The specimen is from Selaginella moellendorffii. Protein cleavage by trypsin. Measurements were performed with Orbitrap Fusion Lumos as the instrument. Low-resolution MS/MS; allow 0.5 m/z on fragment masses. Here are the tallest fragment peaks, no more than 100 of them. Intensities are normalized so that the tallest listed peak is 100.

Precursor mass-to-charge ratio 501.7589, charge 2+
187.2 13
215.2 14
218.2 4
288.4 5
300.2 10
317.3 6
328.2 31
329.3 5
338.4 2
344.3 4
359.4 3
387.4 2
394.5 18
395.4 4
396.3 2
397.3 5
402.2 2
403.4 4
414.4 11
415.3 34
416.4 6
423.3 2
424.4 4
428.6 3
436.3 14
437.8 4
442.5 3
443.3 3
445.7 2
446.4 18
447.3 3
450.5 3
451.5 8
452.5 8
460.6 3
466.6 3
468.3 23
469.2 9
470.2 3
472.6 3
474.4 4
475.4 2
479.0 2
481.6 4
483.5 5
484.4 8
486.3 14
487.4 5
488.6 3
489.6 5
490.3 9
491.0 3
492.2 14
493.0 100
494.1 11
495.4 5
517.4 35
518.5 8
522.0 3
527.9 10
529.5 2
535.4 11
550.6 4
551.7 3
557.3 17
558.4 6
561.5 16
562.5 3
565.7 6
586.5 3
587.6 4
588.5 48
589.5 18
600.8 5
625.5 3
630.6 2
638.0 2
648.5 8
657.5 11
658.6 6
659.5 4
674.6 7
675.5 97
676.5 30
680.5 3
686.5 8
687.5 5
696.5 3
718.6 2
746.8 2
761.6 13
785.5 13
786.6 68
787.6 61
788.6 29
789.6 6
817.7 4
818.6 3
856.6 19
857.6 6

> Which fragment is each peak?
* 218.2 = y2 +AK
* 317.3 = y3 +V
* 446.4 = y4 +E
* 517.4 = y5 +A
* 588.5 = y6 +A
* 675.5 = y7 +S
* 788.6 = y8 +L
* 215.2 = b2 +(ac)-GD
* 328.2 = b3 +L
* 415.3 = b4 +S
* 486.3 = b5 +A
* 557.3 = b6 +A
* 686.5 = b7 +E
* 785.5 = b8 +V
* 856.6 = b9 +A
* 397.3 = b4-H2O
* 468.3 = b5-H2O
* 187.2 = a2
* 387.4 = a4
* 493.0 = prec-H2O++
* 416.4 = b4 13C
* 447.3 = y4 13C
* 469.2 = b5-H2O 13C
* 487.4 = b5 13C
* 518.5 = y5 13C
* 558.4 = b6 13C
* 589.5 = y6 13C
* 676.5 = y7 13C
* 789.6 = y8 13C
* 857.6 = b9 13C

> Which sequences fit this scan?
{"(ac)-GDLSAAEVAK": 0.99}

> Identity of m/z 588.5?
m/z 588.5 is assigned as y6, that is, the last 6 residues (AAEVAK), charge 1+.

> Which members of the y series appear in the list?
y2, y3, y4, y5, y6, y7 and y8.